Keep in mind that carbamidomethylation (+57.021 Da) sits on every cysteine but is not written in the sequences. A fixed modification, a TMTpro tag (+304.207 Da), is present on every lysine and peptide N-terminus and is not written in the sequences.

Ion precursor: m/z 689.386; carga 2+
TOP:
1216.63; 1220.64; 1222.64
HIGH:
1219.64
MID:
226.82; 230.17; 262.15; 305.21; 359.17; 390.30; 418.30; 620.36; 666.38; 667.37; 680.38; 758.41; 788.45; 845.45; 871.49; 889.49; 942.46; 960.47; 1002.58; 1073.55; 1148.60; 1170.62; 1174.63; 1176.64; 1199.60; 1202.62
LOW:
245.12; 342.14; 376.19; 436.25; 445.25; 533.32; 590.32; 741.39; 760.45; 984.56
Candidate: LS(+27.99)SPATLNSR (90%)
Formula: C52[13C]7H101N15[15N]2O20 | Explained intensity: 31% | Bonds covered: 7 of 9 | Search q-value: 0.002 | Residues whose order the peaks leave open: P4-A5, S9-R10
Annotated peaks: y9 960.47; b6 889.49; b5 788.45; b1 418.30; b3 620.36; y7 758.41; parent-H2O++ 680.38; y8 845.45; intact tag 305.21; y3-NH3 359.17; a1 390.30; b6-H2O 871.49; b7 1002.58; y2 262.15; y9-H2O 942.46; b2 533.32; y2-NH3 245.12; y7-NH3 741.39; y5 590.32; y3 376.19; b7-H2O 984.56; a5 760.45

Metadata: For digestion, trypsin was used. Acquisition instrument: Orbitrap Fusion Lumos.